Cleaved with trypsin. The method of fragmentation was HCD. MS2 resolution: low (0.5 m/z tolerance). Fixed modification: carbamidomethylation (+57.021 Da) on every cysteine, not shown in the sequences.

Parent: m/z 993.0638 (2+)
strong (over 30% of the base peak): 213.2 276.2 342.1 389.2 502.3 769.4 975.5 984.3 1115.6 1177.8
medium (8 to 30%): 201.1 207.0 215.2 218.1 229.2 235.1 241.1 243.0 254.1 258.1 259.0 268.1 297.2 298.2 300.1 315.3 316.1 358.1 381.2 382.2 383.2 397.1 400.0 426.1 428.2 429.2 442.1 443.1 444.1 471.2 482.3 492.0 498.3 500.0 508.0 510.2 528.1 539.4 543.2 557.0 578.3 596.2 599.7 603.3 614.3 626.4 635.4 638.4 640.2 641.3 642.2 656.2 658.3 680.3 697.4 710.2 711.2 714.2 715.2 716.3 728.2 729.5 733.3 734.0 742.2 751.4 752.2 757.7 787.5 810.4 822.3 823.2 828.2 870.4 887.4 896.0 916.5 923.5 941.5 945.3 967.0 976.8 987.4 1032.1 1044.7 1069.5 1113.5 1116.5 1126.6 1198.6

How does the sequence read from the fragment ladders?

The precursor sits at m/z 993.0638 with charge 2+, so the neutral mass is 1984.113 Da.

y ladder as read from the C-terminus, with water plus a proton (19.018) as the base:
y2 276.2: +257.2 = a gap consistent with A + W, or C(+57.02) + P, or E + K/Q, or R + T
y3 389.2: +113.0 = L/I
y4 502.3: +113.1 = L/I
y5 603.3: +101.0 = T
y6 716.3: +113.0 = L/I
y7 787.5: +71.2 = A
y8 916.5: +129.0 = E
y9 1044.7: +128.2 = K/Q
y10 1115.6: +70.9 = A
The gap from the last y ion to the whole peptide (MH+) is 869.5, which corresponds to a gap that this step does not resolve

b ions: N-terminus first, starting mass one proton (1.007):
b2 213.2: +212.2 = a gap consistent with D + P, or L/I + V
b3 342.1: +128.9 = E
b4 471.2: +129.1 = E
b5 528.1: +56.9 = G
b7 769.4: +241.3 = a gap consistent with K/Q + L/I
b8 870.4: +101.0 = T
b9 941.5: +71.1 = A
b10 1069.5: +128.0 = K/Q
b11 1198.6: +129.1 = E

That gives [212.2 Da]EEG[241.3 Da]TA(K/Q)EALTLL[257.2 Da]; these steps do not settle the rest. Read L as L or I.

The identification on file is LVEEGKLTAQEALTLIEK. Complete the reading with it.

The gap of 212.2 is LV, calculated 212.152.
The gap of 241.3 is KL, calculated 241.179.
The gap of 257.2 is EK, calculated 257.138.
Whole peptide: calculated 1984.109 Da, measured 1984.113.

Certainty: 99%
Assignments: [(276.2, "y2"), (389.2, "y3"), (502.3, "y4"), (603.3, "y5"), (716.3, "y6"), (787.5, "y7"), (916.5, "y8"), (1044.7, "y9"), (1115.6, "y10"), (729.5, "y13 2+"), (213.2, "b2"), (342.1, "b3"), (471.2, "b4"), (528.1, "b5"), (769.4, "b7"), (870.4, "b8"), (941.5, "b9"), (1069.5, "b10"), (1198.6, "b11"), (258.1, "y2-H2O"), (510.2, "b5-H2O"), (638.4, "b6-H2O"), (751.4, "b7-H2O"), (984.3, "prec-H2O 2+"), (752.2, "b7-H2O isotope"), (1116.5, "y10 isotope")]